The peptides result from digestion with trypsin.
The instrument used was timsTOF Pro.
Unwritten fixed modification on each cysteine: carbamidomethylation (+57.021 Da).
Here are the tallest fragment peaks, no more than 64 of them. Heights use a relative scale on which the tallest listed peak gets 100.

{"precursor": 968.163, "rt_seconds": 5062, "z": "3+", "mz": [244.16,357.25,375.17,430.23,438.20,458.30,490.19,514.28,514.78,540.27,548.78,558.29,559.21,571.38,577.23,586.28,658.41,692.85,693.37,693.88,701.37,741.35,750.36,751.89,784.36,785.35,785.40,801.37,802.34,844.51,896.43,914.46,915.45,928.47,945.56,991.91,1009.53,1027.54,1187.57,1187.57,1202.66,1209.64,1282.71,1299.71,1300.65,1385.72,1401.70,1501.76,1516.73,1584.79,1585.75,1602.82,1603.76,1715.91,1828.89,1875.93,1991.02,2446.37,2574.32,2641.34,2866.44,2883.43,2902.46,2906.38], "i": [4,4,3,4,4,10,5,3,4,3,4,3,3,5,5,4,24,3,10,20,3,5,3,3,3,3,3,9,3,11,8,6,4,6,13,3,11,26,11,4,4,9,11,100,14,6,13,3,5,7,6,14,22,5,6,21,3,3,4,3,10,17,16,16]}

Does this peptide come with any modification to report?
Negative.

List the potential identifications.
QSITQNELICLTDSPQETSVSLTLPK - 98%

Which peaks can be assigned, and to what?
244.16: y2 | 357.25: y3 | 375.17: int. CLT | 430.23: b4 | 458.30: y4 | 490.19: int. CLTD | 540.27: b5-H2O | 558.29: b5 | 571.38: y5 | 658.41: y6 | 693.88: y13++ | 801.37: b7 | 844.51: y8 | 914.46: b8 | 945.56: y9 | 1009.53: b9-H2O | 1027.54: b9 | 1187.57: b10 | 1202.66: y11 | 1299.71: y12 | 1300.65: b11 | 1401.70: b12 | 1501.76: y14 | 1516.73: b13 | 1584.79: y15-H2O | 1585.75: b14-H2O | 1602.82: y15 | 1603.76: b14 | 1715.91: y16 | 1828.89: b16 | 1875.93: y17 | 2574.32: y23 | 2902.46: parent